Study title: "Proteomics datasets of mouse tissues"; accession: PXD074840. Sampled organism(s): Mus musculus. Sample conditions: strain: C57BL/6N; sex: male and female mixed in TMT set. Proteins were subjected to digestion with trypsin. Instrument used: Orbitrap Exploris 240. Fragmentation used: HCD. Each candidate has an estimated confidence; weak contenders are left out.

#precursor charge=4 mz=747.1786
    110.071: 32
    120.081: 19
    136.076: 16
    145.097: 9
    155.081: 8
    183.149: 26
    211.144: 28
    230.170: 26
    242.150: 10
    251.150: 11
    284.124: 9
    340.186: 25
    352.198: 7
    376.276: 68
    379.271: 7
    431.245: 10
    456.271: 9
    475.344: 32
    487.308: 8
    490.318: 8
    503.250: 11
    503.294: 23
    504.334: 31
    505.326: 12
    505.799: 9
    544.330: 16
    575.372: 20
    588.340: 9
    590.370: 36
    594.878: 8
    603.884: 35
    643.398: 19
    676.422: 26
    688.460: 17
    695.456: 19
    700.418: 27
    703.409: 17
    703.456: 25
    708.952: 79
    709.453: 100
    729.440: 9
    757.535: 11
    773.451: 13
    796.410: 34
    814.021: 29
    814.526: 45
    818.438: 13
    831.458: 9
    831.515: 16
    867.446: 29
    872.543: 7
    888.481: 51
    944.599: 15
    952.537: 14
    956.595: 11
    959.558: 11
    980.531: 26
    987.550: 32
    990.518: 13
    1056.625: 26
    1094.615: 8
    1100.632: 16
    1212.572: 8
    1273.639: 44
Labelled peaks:
- 376.276: y1
- 504.334: y2
- 575.372: y3
- 676.422: y4
- 872.543: y6
- 1056.625: y8
- 456.271: b3
- 796.410: b7
- 867.446: b8
- 980.531: b9
- 487.308: y2-NH3
- 831.458: b15-H2O^2
- 952.537: a9
- 352.198: int TIH
- 110.071: immonium H
- 230.170: intact tag
Rank 1: RWLPAGDALLQMITIHLPSPVTAQK[TMT6plex]
Reliability: 0.90
Alternative assignments: none close
Formula: C134[13C]4H226N35[15N]O35S
Matched intensity: 27%
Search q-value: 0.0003
Species: Mus musculus
Measured neutral mass: 2984.685 Da
Stretches of unproven order: R1-L3, P4-D7, L10-L17, P18-S19, P20-V21